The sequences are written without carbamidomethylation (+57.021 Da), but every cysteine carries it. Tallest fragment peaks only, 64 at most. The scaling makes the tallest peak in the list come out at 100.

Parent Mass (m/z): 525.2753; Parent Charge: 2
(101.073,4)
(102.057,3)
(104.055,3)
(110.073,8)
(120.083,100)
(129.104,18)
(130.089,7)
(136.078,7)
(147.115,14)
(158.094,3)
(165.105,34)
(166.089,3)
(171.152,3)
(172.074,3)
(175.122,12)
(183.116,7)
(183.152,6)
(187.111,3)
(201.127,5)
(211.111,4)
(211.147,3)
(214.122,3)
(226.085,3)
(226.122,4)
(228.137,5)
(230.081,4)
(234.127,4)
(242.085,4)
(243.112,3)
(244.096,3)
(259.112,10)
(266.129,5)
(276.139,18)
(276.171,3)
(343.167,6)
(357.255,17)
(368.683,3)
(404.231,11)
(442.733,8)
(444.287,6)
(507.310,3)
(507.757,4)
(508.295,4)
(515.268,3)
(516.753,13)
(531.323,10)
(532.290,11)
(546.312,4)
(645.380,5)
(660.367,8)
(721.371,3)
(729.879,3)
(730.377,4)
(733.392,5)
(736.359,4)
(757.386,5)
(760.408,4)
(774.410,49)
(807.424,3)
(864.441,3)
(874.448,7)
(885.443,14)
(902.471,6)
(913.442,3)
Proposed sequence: FQNESSPIK 0.99
Mods: none; Calculated mass: 1048.5189 Da; Precursor mass error: +16.3 ppm; Cleavages seen: 7 of 8; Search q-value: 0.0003; Species: Brochothrix thermosphacta; Measured neutral mass: 1048.536 Da
Ions assigned:
120.083 → imm. F
774.410 → y7
129.104 → y1-18
276.139 → b2
357.255 → y3
147.115 → y1
885.443 → y8-17
259.112 → b2-17
531.323 → y5
660.367 → y6
442.733 → y8-18^2
130.089 → y1-17
444.287 → y4
183.152 → int(PI-28)
902.471 → y8
757.386 → y7-17
101.073 → imm. Q
102.057 → imm. E
211.147 → int(PI)
226.085 → int(NE-18)
243.112 → int(QN)
244.096 → int(NE)

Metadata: Conditions of this sample: material: bacterial cells; medium: meat simulation medium; time: exponential growth phase. The sample was digested using trypsin. Precursors were fragmented using HCD; instrument: Q Exactive HF-X.